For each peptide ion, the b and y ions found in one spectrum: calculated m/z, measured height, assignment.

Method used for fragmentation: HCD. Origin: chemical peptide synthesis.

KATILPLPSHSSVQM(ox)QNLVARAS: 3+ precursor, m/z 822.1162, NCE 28
mz: 200.139, int: 15 [b2+]
mz: 301.187, int: 8 [b3+]
mz: 333.188, int: 8 [y3+]
mz: 404.225, int: 15 [y4+]
mz: 414.271, int: 18 [b4+]
mz: 503.294, int: 10 [y5+]
mz: 527.355, int: 35 [b5+]
mz: 529.821, int: 5 [b10++]
mz: 573.338, int: 8 [b11++]
mz: 616.378, int: 5 [y6+]
mz: 616.854, int: 5 [b12++]
mz: 666.388, int: 5 [b13++]
mz: 730.421, int: 15 [y7+]
mz: 737.492, int: 8 [b7+]
mz: 772.386, int: 10 [y14++]
mz: 803.935, int: 2 [b15++]
mz: 858.479, int: 8 [y8+]
mz: 864.428, int: 62 [y16++]
mz: 867.964, int: 2 [b16++]
mz: 920.970, int: 5 [y17++]
mz: 969.497, int: 100 [y18++]
mz: 981.527, int: 5 [b18++]
mz: 1005.515, int: 8 [y9+]
mz: 1026.039, int: 30 [y19++]
mz: 1082.581, int: 5 [y20++]
mz: 1133.105, int: 12 [y21++]
mz: 1133.573, int: 22 [y10+]
mz: 1168.623, int: 10 [y22++]
mz: 1232.642, int: 2 [y11+]
mz: 1319.674, int: 5 [y12+]
mz: 1406.706, int: 5 [y13+]

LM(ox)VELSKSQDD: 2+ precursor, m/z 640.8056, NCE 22
mz: 134.045, int: 35 [y1+]
mz: 249.072, int: 34 [y2+]
mz: 261.127, int: 100 [b2+]
mz: 360.195, int: 28 [b3+]
mz: 377.130, int: 2 [y3+]
mz: 464.162, int: 6 [y4+]
mz: 489.238, int: 20 [b4+]
mz: 510.746, int: 3 [y9++]
mz: 516.773, int: 5 [b9++]
mz: 574.287, int: 31 [b10++]
mz: 584.264, int: 18 [y10++]
mz: 592.257, int: 13 [y5+]
mz: 602.322, int: 14 [b5+]
mz: 679.289, int: 33 [y6+]
mz: 689.354, int: 6 [b6+]
mz: 792.373, int: 28 [y7+]
mz: 921.416, int: 31 [y8+]
mz: 1020.484, int: 71 [y9+]
mz: 1032.539, int: 7 [b9+]
mz: 1167.520, int: 3 [y10+]

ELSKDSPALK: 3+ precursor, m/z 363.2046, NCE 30
mz: 147.113, int: 94 [y1+]
mz: 214.647, int: 65 [y4++]
mz: 243.134, int: 3 [b2+]
mz: 260.197, int: 75 [y2+]
mz: 331.234, int: 76 [y3+]
mz: 379.724, int: 11 [y7++]
mz: 423.240, int: 29 [y8++]
mz: 428.287, int: 100 [y4+]
mz: 479.782, int: 2 [y9++]
mz: 515.319, int: 19 [y5+]
mz: 630.346, int: 52 [y6+]
mz: 660.320, int: 1 [b6+]
mz: 758.441, int: 3 [y7+]
mz: 845.473, int: 2 [y8+]

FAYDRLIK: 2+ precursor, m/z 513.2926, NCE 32
mz: 147.113, int: 23 [y1+]
mz: 219.113, int: 26 [b2+]
mz: 404.240, int: 16 [y6++]
mz: 439.758, int: 18 [y7++]
mz: 529.382, int: 8 [y4+]
mz: 644.409, int: 22 [y5+]
mz: 653.304, int: 15 [b5+]
mz: 766.388, int: 23 [b6+]
mz: 807.472, int: 100 [y6+]
mz: 878.509, int: 57 [y7+]

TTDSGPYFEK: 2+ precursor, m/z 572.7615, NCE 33
mz: 147.113, int: 15 [y1+]
mz: 203.103, int: 39 [b2+]
mz: 276.155, int: 14 [y2+]
mz: 342.174, int: 4 [y5++]
mz: 370.684, int: 1 [y6++]
mz: 414.200, int: 1 [y7++]
mz: 423.224, int: 35 [y3+]
mz: 586.287, int: 6 [y4+]
mz: 683.340, int: 32 [y5+]
mz: 740.361, int: 41 [y6+]
mz: 827.393, int: 62 [y7+]
mz: 942.420, int: 100 [y8+]
mz: 1043.468, int: 13 [y9+]

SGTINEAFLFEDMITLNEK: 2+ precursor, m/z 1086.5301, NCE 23
mz: 147.113, int: 5 [y1+]
mz: 246.108, int: 8 [b3+]
mz: 276.155, int: 11 [y2+]
mz: 359.193, int: 8 [b4+]
mz: 390.198, int: 52 [y3+]
mz: 473.235, int: 10 [b5+]
mz: 503.282, int: 23 [y4+]
mz: 602.278, int: 20 [b6+]
mz: 604.330, int: 67 [y5+]
mz: 673.315, int: 28 [b7+]
mz: 717.414, int: 13 [y6+]
mz: 820.384, int: 34 [b8+]
mz: 848.455, int: 16 [y7+]
mz: 907.438, int: 10 [y15++]
mz: 933.468, int: 45 [b9+]
mz: 963.482, int: 27 [y8+]
mz: 963.979, int: 7 [y16++]
mz: 1014.503, int: 3 [y17++]
mz: 1080.536, int: 23 [b10+]
mz: 1092.524, int: 56 [y9+]
mz: 1209.579, int: 9 [b11+]
mz: 1239.593, int: 100 [y10+]
mz: 1324.606, int: 7 [b12+]
mz: 1352.677, int: 63 [y11+]
mz: 1455.646, int: 6 [b13+]
mz: 1499.745, int: 45 [y12+]
mz: 1568.730, int: 16 [b14+]
mz: 1570.782, int: 26 [y13+]
mz: 1669.778, int: 2 [b15+]
mz: 1699.825, int: 6 [y14+]
mz: 1782.862, int: 3 [b16+]
mz: 1813.868, int: 7 [y15+]

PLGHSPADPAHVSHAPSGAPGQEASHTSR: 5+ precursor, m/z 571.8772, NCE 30
mz: 211.144, int: 7 [b2+]
mz: 250.632, int: 5 [y4++]
mz: 262.151, int: 4 [y2+]
mz: 268.166, int: 2 [b3+]
mz: 294.148, int: 5 [y5++]
mz: 329.667, int: 6 [y6++]
mz: 330.677, int: 2 [b7++]
mz: 357.172, int: 13 [y10+++]
mz: 363.199, int: 11 [y3+]
mz: 388.190, int: 11 [b8++]
mz: 394.188, int: 2 [y7++]
mz: 405.224, int: 9 [b4+]
mz: 436.717, int: 1 [b9++]
mz: 458.218, int: 1 [y8++]
mz: 461.220, int: 71 [y14+++]
mz: 468.565, int: 17 [b14+++]
mz: 484.899, int: 2 [y15+++]
mz: 486.728, int: 7 [y9++]
mz: 492.257, int: 23 [b5+]
mz: 500.258, int: 11 [y4+]
mz: 530.585, int: 2 [y16+++]
mz: 535.255, int: 100 [y10++]
mz: 540.765, int: 9 [b11++]
mz: 553.606, int: 3 [b17+++]
mz: 570.773, int: 7 [y11++]
mz: 587.290, int: 25 [y5+]
mz: 590.299, int: 7 [b12++]
mz: 592.619, int: 3 [y18+++]
mz: 596.292, int: 8 [b19+++]
mz: 599.284, int: 13 [y12++]
mz: 633.815, int: 9 [b13++]
mz: 638.305, int: 10 [y19+++]
mz: 642.800, int: 20 [y13++]
mz: 658.327, int: 22 [y6+]
mz: 690.336, int: 6 [b22+++]
mz: 691.326, int: 42 [y14++]
mz: 694.335, int: 12 [y21+++]
mz: 702.344, int: 16 [b14++]
mz: 726.845, int: 5 [y15++]
mz: 733.351, int: 2 [b23+++]
mz: 737.863, int: 26 [b15++]
mz: 775.373, int: 40 [b8+]
mz: 787.369, int: 16 [y7+]
mz: 788.707, int: 5 [y24+++]
mz: 838.890, int: 3 [y17++]
mz: 858.416, int: 2 [b18++]
mz: 893.935, int: 13 [b19++]
mz: 894.420, int: 14 [b28+++]
mz: 915.428, int: 4 [y8+]
mz: 943.463, int: 6 [b10+]
mz: 972.449, int: 8 [y9+]
mz: 1069.502, int: 20 [y10+]
mz: 1179.591, int: 2 [b12+]
mz: 1197.561, int: 1 [y12+]

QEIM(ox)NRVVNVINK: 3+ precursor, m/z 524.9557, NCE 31
mz: 147.113, int: 54 [y1+]
mz: 258.108, int: 15 [b2+]
mz: 261.156, int: 88 [y2+]
mz: 374.240, int: 32 [y3+]
mz: 444.224, int: 2 [b7++]
mz: 471.298, int: 10 [y8++]
mz: 473.308, int: 15 [y4+]
mz: 493.758, int: 5 [b8++]
mz: 528.320, int: 66 [y9++]
mz: 550.779, int: 10 [b9++]
mz: 587.351, int: 56 [y5+]
mz: 600.314, int: 5 [b10++]
mz: 601.837, int: 100 [y10++]
mz: 658.379, int: 68 [y11++]
mz: 686.420, int: 24 [y6+]
mz: 713.877, int: 7 [b12++]
mz: 722.901, int: 17 [y12++]
mz: 785.488, int: 7 [y7+]

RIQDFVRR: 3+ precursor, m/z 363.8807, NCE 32
mz: 175.119, int: 50 [y1+]
mz: 199.629, int: 1 [b3++]
mz: 215.648, int: 3 [y3++]
mz: 270.192, int: 25 [b2+]
mz: 289.182, int: 100 [y4++]
mz: 331.220, int: 5 [y2+]
mz: 346.696, int: 3 [y5++]
mz: 398.251, int: 16 [b3+]
mz: 410.725, int: 11 [y6++]
mz: 430.288, int: 4 [y3+]
mz: 458.262, int: 3 [b7++]
mz: 467.267, int: 33 [y7++]
mz: 513.278, int: 78 [b4+]
mz: 577.357, int: 2 [y4+]
mz: 660.346, int: 6 [b5+]
mz: 692.384, int: 2 [y5+]
mz: 759.415, int: 4 [b6+]

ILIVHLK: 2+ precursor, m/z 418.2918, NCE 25
mz: 147.113, int: 2 [y1+]
mz: 227.175, int: 33 [b2+]
mz: 260.197, int: 3 [y2+]
mz: 305.208, int: 4 [y5++]
mz: 340.259, int: 2 [b3+]
mz: 361.750, int: 8 [y6++]
mz: 397.256, int: 10 [y3+]
mz: 496.324, int: 19 [y4+]
mz: 576.387, int: 4 [b5+]
mz: 609.408, int: 100 [y5+]
mz: 722.492, int: 38 [y6+]

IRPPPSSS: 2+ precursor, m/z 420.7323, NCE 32
mz: 106.050, int: 50 [y1+]
mz: 193.082, int: 46 [y2+]
mz: 232.653, int: 23 [b4++]
mz: 270.192, int: 100 [b2+]
mz: 281.179, int: 4 [b5++]
mz: 324.695, int: 2 [b6++]
mz: 367.245, int: 79 [b3+]
mz: 377.167, int: 19 [y4+]
mz: 464.298, int: 6 [b4+]
mz: 474.219, int: 69 [y5+]
mz: 571.272, int: 60 [y6+]
mz: 648.383, int: 69 [b6+]
mz: 727.373, int: 10 [y7+]
mz: 735.415, int: 23 [b7+]

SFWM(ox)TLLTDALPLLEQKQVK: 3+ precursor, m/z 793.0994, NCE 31
mz: 147.113, int: 13 [y1+]
mz: 235.108, int: 15 [b2+]
mz: 246.181, int: 3 [y2+]
mz: 374.240, int: 7 [y3+]
mz: 421.187, int: 18 [b3+]
mz: 436.764, int: 2 [y7++]
mz: 502.335, int: 11 [y4+]
mz: 541.832, int: 47 [y9++]
mz: 568.222, int: 9 [b4+]
mz: 630.393, int: 12 [y5+]
mz: 741.930, int: 11 [y13++]
mz: 759.436, int: 20 [y6+]
mz: 782.354, int: 3 [b6+]
mz: 798.472, int: 12 [y14++]
mz: 855.014, int: 4 [y15++]
mz: 872.520, int: 20 [y7+]
mz: 905.538, int: 11 [y16++]
mz: 985.604, int: 9 [y8+]
mz: 1002.529, int: 8 [b17++]
mz: 1082.657, int: 100 [y9+]
mz: 1195.741, int: 10 [y10+]
mz: 1266.778, int: 3 [y11+]
mz: 1381.805, int: 4 [y12+]
mz: 1482.853, int: 3 [y13+]

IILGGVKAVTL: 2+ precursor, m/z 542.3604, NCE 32
mz: 132.102, int: 16 [y1+]
mz: 227.175, int: 100 [b2+]
mz: 233.150, int: 32 [y2+]
mz: 340.259, int: 5 [b3+]
mz: 397.281, int: 2 [b4+]
mz: 429.276, int: 3 [y9++]
mz: 454.302, int: 1 [b5+]
mz: 531.350, int: 12 [y5+]
mz: 553.371, int: 2 [b6+]
mz: 630.419, int: 2 [y6+]
mz: 681.466, int: 1 [b7+]
mz: 687.440, int: 7 [y7+]
mz: 744.461, int: 29 [y8+]
mz: 752.503, int: 7 [b8+]
mz: 851.571, int: 10 [b9+]
mz: 857.545, int: 54 [y9+]
mz: 952.619, int: 3 [b10+]
mz: 970.630, int: 4 [y10+]

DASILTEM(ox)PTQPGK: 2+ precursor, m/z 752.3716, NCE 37
mz: 147.113, int: 12 [y1+]
mz: 187.071, int: 34 [b2+]
mz: 204.134, int: 26 [y2+]
mz: 274.103, int: 50 [b3+]
mz: 301.187, int: 100 [y3+]
mz: 387.187, int: 9 [b4+]
mz: 429.246, int: 5 [y4+]
mz: 452.216, int: 1 [y8++]
mz: 500.271, int: 2 [b5+]
mz: 530.293, int: 2 [y5+]
mz: 627.346, int: 36 [y6+]
mz: 774.381, int: 6 [y7+]
mz: 903.424, int: 2 [y8+]
mz: 1004.472, int: 10 [y9+]
mz: 1117.556, int: 4 [y10+]